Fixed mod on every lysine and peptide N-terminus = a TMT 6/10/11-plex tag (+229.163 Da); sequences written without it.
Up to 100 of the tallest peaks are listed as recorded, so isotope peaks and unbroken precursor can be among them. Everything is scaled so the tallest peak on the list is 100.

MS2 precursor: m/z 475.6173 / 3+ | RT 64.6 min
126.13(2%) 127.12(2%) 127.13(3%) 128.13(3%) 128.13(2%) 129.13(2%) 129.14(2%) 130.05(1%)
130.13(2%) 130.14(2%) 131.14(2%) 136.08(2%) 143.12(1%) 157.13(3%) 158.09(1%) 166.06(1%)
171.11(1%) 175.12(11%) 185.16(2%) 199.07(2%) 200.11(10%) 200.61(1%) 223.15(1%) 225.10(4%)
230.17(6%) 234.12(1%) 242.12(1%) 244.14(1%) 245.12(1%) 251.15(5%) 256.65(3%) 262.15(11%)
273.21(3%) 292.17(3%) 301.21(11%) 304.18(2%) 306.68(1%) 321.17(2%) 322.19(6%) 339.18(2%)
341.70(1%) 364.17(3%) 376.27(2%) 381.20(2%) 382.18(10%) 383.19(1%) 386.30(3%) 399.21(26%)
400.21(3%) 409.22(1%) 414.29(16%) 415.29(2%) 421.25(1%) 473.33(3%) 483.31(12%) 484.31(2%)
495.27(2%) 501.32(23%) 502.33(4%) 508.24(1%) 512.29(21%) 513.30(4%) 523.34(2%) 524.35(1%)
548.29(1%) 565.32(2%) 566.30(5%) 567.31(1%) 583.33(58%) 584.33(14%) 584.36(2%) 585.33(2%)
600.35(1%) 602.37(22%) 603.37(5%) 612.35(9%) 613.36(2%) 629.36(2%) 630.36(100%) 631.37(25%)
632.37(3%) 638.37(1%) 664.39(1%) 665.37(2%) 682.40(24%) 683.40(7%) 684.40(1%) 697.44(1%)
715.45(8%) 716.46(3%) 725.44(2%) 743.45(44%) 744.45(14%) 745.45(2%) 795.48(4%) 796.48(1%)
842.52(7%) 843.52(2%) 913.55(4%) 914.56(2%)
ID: ALSELVAIHSR
Match confidence: confident, 99%
Molecular formula: C60[13C]4H110N17[15N]O18 | Monoisotopic mass: 1423.8350 Da | Precursor mass error: -3.5 ppm | Matched intensity: 94% | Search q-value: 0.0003 | Protein: Lethal (3) 80Fj, isoform A (l(3)80Fj, Q7PLL6) | Taxon: Drosophila melanogaster | Precursor neutral mass: 1423.830 Da | Residues whose order the peaks leave open: none
What each peak is: 126.13 tag reporter | 127.12 tag reporter | 127.13 tag reporter | 128.13 tag reporter | 128.13 tag reporter | 129.13 tag reporter | 129.14 tag reporter | 130.13 tag reporter | 130.14 tag reporter | 131.14 tag reporter | 143.12 int. VA-CO | 158.09 y1-NH3 | 171.11 int. VA | 175.12 y1 | 200.11 y3++ | 200.61 y3++ isotope | 223.15 int. IH-CO | 225.10 int. HS | 230.17 cleaved tag | 244.14 y2-H2O | 245.12 y2-NH3 | 251.15 int. IH | 256.65 y4++ | 262.15 y2 | 273.21 a1 | 292.17 y5++ | 301.21 b1 | 322.19 int. AIH | 341.70 y6++ | 381.20 y3-H2O | 382.18 y3-NH3 | 383.19 y3-NH3 isotope | 386.30 a2 | 399.21 y3 | 400.21 y3 isotope | 409.22 int. AIHS | 414.29 b2 | 415.29 b2 isotope | 421.25 int. VAIH | 473.33 a3 | 483.31 b3-H2O | 484.31 b3-H2O isotope | 495.27 y4-NH3 | 501.32 b3 | 502.33 b3 isotope | 512.29 y4 | 513.30 y4 isotope | 565.32 y5-H2O | 566.30 y5-NH3 | 567.31 y5-NH3 isotope | 583.33 y5 | 584.33 y5 isotope | 585.33 y5 2nd isotope | 602.37 a4 | 603.37 a4 isotope | 612.35 b4-H2O | 613.36 b4-H2O isotope | 630.36 b4 | 631.37 b4 isotope | 632.37 b4 2nd isotope | 664.39 y6-H2O | 665.37 y6-NH3 | 682.40 y6 | 683.40 y6 isotope | 684.40 y6 2nd isotope | 715.45 a5 | 716.46 a5 isotope | 725.44 b5-H2O | 743.45 b5 | 744.45 b5 isotope | 745.45 b5 2nd isotope | 795.48 y7 | 796.48 y7 isotope | 842.52 b6 | 843.52 b6 isotope | 913.55 b7 | 914.56 b7 isotope

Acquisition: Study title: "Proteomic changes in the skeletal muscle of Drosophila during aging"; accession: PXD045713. Source species: Drosophila melanogaster. Recorded for this sample: run type: fraction series; strain: w1118; material: thorax (skeletal muscle), male; mixed conditions: age 1 week and 8 weeks; fraction: 4. The digesting enzyme was trypsin. Acquisition: HCD on Orbitrap Fusion.